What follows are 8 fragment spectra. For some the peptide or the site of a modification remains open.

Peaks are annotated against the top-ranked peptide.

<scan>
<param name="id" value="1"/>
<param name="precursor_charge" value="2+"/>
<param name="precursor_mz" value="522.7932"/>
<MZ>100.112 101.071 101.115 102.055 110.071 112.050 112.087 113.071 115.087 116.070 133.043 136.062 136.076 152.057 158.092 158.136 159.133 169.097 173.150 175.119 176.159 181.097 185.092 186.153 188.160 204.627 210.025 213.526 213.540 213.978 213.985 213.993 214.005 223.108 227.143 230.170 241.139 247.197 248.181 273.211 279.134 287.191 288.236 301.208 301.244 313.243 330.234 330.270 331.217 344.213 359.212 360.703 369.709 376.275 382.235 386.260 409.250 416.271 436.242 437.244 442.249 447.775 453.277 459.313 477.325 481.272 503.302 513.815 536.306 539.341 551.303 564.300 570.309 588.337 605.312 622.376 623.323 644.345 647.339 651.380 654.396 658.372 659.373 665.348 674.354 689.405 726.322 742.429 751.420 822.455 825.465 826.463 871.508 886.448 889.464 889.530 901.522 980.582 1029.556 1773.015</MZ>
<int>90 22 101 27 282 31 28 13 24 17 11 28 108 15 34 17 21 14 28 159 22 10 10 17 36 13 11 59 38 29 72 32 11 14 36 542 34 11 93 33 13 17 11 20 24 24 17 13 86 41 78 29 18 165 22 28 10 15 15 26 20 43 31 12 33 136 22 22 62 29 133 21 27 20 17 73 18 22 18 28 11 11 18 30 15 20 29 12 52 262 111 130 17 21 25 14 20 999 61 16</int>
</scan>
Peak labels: none
Candidate peptides: no confident match
Precursor neutral mass: 1043.572 Da

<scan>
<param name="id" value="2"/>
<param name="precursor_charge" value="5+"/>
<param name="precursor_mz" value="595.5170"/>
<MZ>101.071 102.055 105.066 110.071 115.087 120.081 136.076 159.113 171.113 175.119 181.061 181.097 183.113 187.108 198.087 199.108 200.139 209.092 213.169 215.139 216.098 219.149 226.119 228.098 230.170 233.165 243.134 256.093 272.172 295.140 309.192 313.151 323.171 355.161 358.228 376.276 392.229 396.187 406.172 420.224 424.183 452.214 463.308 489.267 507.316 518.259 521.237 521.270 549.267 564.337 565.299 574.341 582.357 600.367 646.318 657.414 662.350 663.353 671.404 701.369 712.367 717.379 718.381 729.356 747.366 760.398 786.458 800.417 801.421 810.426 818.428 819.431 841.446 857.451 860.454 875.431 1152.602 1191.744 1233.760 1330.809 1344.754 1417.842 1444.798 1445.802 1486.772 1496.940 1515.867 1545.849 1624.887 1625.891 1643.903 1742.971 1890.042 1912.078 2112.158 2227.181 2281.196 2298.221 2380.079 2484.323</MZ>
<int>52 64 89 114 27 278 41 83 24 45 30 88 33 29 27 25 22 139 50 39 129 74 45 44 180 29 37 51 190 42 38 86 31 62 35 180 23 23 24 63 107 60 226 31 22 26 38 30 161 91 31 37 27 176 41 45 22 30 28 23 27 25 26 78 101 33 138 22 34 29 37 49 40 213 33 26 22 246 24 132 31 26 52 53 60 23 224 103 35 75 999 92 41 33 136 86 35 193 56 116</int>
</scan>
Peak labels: none
Candidate peptides: none found
Precursor neutral mass: 2972.549 Da

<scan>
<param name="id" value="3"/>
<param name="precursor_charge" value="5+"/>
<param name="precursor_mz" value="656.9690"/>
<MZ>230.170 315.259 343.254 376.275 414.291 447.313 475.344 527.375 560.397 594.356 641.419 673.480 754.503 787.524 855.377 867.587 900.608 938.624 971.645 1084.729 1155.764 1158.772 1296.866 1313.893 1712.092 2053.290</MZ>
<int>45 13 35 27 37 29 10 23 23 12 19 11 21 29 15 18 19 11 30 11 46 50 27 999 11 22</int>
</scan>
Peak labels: none
Candidate peptides: none found
Precursor neutral mass: 3279.809 Da

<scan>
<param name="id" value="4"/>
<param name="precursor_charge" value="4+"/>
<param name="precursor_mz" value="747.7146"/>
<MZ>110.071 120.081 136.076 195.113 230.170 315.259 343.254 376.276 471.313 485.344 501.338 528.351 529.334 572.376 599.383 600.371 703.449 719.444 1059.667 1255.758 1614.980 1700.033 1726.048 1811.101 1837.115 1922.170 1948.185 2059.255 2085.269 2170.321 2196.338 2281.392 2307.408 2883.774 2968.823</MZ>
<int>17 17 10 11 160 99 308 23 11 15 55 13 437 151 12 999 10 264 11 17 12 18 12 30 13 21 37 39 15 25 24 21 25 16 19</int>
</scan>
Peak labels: none
Candidate peptides: not identified
Precursor neutral mass: 2986.829 Da

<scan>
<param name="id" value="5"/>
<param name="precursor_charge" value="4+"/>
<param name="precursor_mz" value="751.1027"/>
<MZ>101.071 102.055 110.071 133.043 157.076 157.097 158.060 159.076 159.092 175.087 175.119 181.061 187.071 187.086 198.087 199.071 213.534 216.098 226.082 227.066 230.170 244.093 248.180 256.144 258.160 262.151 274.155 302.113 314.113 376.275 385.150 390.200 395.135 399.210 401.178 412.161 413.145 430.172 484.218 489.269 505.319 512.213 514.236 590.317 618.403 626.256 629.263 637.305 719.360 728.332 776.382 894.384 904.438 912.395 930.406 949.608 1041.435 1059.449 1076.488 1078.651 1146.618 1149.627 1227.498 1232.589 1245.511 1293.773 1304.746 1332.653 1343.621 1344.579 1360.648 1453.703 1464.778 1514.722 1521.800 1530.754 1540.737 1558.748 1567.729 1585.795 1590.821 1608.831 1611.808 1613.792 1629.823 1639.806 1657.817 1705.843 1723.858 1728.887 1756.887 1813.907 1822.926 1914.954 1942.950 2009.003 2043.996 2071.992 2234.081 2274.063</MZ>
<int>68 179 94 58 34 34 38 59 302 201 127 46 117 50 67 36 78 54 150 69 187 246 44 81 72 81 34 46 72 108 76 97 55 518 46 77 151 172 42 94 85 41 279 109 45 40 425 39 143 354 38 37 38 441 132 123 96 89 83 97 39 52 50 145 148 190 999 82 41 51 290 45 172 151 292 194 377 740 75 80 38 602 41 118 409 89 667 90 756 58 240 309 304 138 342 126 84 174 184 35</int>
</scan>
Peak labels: none
Candidate peptides: not identified
Precursor neutral mass: 3000.382 Da

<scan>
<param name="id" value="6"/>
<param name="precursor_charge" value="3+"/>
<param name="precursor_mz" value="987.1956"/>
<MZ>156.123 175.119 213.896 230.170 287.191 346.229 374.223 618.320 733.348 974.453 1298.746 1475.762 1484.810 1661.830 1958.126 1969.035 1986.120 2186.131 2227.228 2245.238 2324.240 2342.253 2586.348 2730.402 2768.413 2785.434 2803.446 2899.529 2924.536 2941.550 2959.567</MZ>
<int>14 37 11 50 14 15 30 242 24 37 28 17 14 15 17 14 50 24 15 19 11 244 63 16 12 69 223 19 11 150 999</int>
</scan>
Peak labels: none
Candidate peptides: no peptide assigned
Precursor neutral mass: 2958.565 Da

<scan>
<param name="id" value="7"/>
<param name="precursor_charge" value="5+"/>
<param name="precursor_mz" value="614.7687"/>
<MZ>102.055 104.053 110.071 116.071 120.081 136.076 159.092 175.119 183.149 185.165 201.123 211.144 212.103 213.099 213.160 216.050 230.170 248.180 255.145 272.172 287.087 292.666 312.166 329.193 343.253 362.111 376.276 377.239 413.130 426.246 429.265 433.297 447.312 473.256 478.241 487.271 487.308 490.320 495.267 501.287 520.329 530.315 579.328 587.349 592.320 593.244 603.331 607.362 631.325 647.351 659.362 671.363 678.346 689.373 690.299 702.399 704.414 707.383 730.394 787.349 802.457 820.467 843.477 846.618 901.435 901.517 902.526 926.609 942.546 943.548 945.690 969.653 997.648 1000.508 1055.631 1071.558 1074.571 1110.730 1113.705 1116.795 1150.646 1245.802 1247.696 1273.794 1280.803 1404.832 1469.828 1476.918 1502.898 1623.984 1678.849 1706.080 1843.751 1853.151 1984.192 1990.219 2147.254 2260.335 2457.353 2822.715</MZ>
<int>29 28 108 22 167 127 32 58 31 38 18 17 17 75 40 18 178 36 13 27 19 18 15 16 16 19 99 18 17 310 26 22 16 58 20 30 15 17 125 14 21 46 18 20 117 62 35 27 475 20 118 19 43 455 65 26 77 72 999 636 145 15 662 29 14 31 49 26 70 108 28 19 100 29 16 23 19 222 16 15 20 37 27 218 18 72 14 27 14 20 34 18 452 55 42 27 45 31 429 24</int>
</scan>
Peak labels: {"y1 +K[TMT6plex]": 376.276, "y3 +IK[TMT6plex]": 846.618, "y4 +V": 945.690, "y9": 1706.080, "y10 +F": 1853.151, "y11 +M": 1984.192, "y12 +Y": 2147.254, "y13 +L": 2260.335, "imm E": 102.055, "imm M": 104.053, "imm F": 120.081, "imm Y": 136.076, "tag ion": 230.170}
Candidate peptides:
1) [TMT6plex]-EK[Acetyl]PLALYMFSSNDK[TMT6plex]VIK[TMT6plex]K[TMT6plex], 0.80
Precursor neutral mass: 3068.807 Da

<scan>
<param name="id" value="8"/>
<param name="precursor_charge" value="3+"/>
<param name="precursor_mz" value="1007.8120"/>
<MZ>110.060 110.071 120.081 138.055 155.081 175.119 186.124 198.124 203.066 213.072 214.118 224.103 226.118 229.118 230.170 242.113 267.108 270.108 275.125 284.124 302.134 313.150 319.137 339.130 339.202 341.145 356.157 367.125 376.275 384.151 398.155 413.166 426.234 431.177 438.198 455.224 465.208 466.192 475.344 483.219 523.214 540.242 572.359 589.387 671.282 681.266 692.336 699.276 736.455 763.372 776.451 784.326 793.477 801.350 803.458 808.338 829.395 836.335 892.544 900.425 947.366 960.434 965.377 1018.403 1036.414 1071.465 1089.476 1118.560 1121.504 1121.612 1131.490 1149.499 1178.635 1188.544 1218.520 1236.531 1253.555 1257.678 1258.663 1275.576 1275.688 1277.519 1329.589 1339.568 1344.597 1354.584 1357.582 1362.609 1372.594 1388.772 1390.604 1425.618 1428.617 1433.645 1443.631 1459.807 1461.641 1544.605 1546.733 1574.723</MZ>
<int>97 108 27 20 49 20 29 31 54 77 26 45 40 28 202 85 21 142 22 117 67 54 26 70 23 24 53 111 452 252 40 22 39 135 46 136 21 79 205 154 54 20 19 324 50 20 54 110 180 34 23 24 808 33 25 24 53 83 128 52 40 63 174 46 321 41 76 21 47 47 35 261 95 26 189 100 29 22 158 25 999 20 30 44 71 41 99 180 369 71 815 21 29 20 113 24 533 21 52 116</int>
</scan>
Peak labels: none
Candidate peptides: unassigned
Precursor neutral mass: 3020.414 Da

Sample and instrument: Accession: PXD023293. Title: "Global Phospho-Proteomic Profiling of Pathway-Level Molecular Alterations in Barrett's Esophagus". In terms of species, the sample is from Homo sapiens. The enzyme used for digestion was trypsin. The spectra were recorded on Q Exactive HF-X. Fragments with a clear isotope pattern were recalculated as singly charged ions.